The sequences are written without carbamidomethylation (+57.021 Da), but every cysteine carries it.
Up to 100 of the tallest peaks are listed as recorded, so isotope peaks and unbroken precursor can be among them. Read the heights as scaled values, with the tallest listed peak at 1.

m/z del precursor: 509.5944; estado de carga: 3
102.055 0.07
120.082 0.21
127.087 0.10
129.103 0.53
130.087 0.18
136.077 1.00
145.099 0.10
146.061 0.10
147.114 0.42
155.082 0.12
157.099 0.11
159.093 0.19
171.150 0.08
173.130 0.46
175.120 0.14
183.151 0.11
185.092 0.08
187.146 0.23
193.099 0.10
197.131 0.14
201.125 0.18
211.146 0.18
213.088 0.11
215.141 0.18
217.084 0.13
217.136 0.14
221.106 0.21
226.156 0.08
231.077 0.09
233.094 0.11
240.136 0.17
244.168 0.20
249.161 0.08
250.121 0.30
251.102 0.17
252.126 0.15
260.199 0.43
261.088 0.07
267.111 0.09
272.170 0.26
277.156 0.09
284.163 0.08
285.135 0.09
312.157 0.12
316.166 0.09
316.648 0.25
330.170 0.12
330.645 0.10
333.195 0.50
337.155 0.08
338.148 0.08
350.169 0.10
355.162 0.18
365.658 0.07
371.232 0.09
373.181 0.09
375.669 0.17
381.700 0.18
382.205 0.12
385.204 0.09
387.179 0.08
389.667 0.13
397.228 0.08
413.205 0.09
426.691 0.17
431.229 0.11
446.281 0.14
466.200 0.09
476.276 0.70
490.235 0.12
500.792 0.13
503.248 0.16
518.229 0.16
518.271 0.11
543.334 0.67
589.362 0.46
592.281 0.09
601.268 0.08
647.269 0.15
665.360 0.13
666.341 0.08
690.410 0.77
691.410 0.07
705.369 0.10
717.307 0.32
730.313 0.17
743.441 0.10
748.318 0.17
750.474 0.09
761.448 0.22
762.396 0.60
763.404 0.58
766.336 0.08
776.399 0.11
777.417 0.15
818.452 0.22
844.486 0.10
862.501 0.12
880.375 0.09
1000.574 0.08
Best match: Q[Deamidated]KDYETATLSEIK 0.99
Molecular formula: C66H107N15O26 | Matched intensity: 35% | Backbone bonds with an ion: 7 of 12 | Protein: Alpha-actinin-1 (ACTN1, P12814) | Location: 419-431 | Organism: Homo sapiens
Peak labels: 147.114: y1, 260.199: y2, 476.276: y4, 589.362: y5, 690.410: y6, 761.448: y7, 862.501: y8, 766.336: b6, 129.103: y1-H2O, 130.087: y1-NH3, 371.232: y3-H2O, 743.441: y7-H2O, 844.486: y8-H2O, 240.136: b2-H2O, 355.162: b3-H2O, 518.229: b4-H2O, 647.269: b5-H2O, 748.318: b6-H2O, 102.055: a1, 312.157: internal LSE-H2O, 330.170: internal LSE, 136.077: Imm-Y, 691.410: y6 iso1

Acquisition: Organism of origin: Homo sapiens. Experimental condition: strain: RKO; material: cell lysate; health: colorectal cancer; treatment: glyceraldehyde 3-phosphate. The protease used was trypsin. Tandem mass spectra were obtained on Orbitrap Fusion Lumos by means of HCD fragmentation.